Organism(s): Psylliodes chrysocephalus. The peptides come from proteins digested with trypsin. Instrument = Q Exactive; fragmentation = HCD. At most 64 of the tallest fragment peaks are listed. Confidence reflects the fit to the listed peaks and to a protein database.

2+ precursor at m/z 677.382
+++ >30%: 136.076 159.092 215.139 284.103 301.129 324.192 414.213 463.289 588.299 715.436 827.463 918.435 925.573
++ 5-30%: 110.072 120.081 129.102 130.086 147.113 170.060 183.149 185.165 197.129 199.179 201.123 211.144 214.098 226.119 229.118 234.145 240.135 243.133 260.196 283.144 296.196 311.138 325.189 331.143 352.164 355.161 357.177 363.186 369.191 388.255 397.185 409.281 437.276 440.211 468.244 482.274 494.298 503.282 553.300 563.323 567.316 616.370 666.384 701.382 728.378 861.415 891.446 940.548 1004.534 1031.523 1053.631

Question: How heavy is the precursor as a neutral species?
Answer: Computed: 1352.749 Da. Method: (m/z − 1.00728) × 2.

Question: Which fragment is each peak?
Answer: 147.113 (y(1) +K), 388.255 (y(3) +LQ), 503.282 (y(4) +D), 616.370 (y(5) +I), 827.463 (y(7) +PN), 940.548 (y(8) +L), 1053.631 (y(9) +L), 301.129 (b(2) +WN), 414.213 (b(3) +L), 129.102 (y(1)-H2O), 130.086 (y(1)-NH3), 284.103 (b(2)-NH3), 397.185 (b(3)-NH3), 325.189 (LPN internal), 357.177 (DLQ internal), 440.211 (PNID internal), 553.300 (PNIDL internal), 159.092 (imm W)

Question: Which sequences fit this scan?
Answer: WNLLPNIDLQK - 98%
Further peaks fit a co-eluting peptide: LEEDKLYLTPIVEQVIK, charge 3, m/z 677.39; its peaks: 243.133 (b(2)), 260.196 (y(2)), 715.436 (y(6)), 728.378 (b(6)), 891.446 (b(7)), 925.573 (y(8)), 1004.534 (b(8))